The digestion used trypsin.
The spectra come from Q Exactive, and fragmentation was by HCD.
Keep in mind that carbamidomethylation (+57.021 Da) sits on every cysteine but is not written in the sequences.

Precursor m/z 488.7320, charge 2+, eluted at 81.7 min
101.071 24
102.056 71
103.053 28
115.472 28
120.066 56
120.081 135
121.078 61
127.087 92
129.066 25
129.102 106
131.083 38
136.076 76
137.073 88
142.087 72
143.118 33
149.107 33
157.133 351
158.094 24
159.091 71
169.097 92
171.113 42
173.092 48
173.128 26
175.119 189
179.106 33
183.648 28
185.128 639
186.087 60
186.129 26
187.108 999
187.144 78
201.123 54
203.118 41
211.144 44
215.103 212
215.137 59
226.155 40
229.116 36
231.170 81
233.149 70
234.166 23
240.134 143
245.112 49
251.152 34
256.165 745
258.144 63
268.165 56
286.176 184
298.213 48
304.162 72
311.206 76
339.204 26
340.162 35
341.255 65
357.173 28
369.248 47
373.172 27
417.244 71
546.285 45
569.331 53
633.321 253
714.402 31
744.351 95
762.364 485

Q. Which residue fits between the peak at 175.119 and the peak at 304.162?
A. The gap equals 129.043 and corresponds to glutamate (E), which has a residue mass of 129.043.

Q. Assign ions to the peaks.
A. E immonium = 102.056, y1-NH3 = 158.094, y1 = 175.119, a2 = 187.108, b2 = 215.103, y2 = 304.162, y6-NH3++ = 373.172, y3 = 417.244, y4 = 546.285, y5 = 633.321, y6-H2O = 744.351, y6 = 762.364

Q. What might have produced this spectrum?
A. DVESELER
Match confidence: confident, 99%

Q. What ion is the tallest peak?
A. It is a2 at m/z 187.108: the first 2 residues (DV), charge 1+, minus CO.

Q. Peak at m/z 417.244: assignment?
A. Peak m/z 417.244 -> y3: the last 3 residues (LER), charge 1+.